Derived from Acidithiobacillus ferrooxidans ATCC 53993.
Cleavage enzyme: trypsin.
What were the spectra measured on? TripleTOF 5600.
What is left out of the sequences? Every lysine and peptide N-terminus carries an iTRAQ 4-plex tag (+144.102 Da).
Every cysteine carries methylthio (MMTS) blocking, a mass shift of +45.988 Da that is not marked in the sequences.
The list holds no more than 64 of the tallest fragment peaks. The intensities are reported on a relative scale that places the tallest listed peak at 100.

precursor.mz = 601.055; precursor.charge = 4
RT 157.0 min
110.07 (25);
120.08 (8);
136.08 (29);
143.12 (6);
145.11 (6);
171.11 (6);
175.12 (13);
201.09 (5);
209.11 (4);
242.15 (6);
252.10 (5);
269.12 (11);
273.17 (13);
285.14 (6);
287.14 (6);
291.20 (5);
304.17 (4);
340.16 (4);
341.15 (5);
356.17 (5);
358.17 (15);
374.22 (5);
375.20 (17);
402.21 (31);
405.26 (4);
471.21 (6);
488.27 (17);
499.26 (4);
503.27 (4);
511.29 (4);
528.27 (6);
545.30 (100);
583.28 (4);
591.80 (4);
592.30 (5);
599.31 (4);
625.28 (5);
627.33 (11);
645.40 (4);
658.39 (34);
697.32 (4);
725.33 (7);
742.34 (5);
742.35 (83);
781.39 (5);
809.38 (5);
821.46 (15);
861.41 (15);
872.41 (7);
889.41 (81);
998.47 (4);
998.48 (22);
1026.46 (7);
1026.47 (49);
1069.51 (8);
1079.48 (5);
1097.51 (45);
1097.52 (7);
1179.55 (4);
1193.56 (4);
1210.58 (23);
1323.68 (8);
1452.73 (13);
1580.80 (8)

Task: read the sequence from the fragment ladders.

The precursor has m/z 601.055 and charge 4+, which gives a neutral mass of 2400.191 Da.

With water plus a proton (19.018) as the starting point, the y ladder from the C-terminus reads:
y1 175.12: +156.10 = R
y2 304.17: +129.05 = E
y3 375.20: +71.03 = A
y4 488.27: +113.07 = L/I
y5 545.30: +57.03 = G
y6 658.39: +113.09 = L/I
y7 821.46: +163.07 = Y
The gap from the last y ion to the whole peptide (MH+) is 1579.74, which corresponds to an open gap

Here is the b series, read from the N-terminus and starting from a proton (1.007):
b1 273.17: +272.16 = Q with the terminal +144.10
b2 402.21: +129.04 = E
b3 499.26: +97.05 = P
b4 627.33: +128.07 = Q
b5 742.35: +115.02 = D
b6 889.41: +147.06 = F
b7 1026.47: +137.06 = H
b8 1097.51: +71.04 = A
b9 1210.58: +113.07 = L/I
b10 1323.68: +113.10 = L/I
b11 1452.73: +129.05 = E
b12 1580.80: +128.07 = Q

We match the spectrum to QEPQDFHAILEQYLGLAER, calculated mass 2400.220 Da. The mass differences alone cannot distinguish L from I.

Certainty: 99%
Assigned peaks: {"y(1)": 175.12, "y(2)": 304.17, "y(3)": 375.20, "y(4)": 488.27, "y(5)": 545.30, "y(6)": 658.39, "y(7)": 821.46, "y(15)^3+": 592.30, "b(1)": 273.17, "b(2)": 402.21, "b(3)": 499.26, "b(4)": 627.33, "b(5)": 742.35, "b(6)": 889.41, "b(7)": 1026.47, "b(8)": 1097.51, "b(9)": 1210.58, "b(10)": 1323.68, "b(11)": 1452.73, "b(12)": 1580.80, "y(2)-17": 287.14, "y(3)-17": 358.17, "y(5)-17": 528.27, "b(5)-17": 725.33, "b(6)-17": 872.41, "b(8)-18": 1079.48, "b(9)-17": 1193.56, "a(2)": 374.22, "a(6)": 861.41, "a(7)": 998.48, "int. LG-28": 143.12, "int. LG": 171.11, "int. AE": 201.09, "int. FH": 285.14, "int. PQDFH": 625.28, "imm. H": 110.07, "imm. F": 120.08, "imm. Y": 136.08}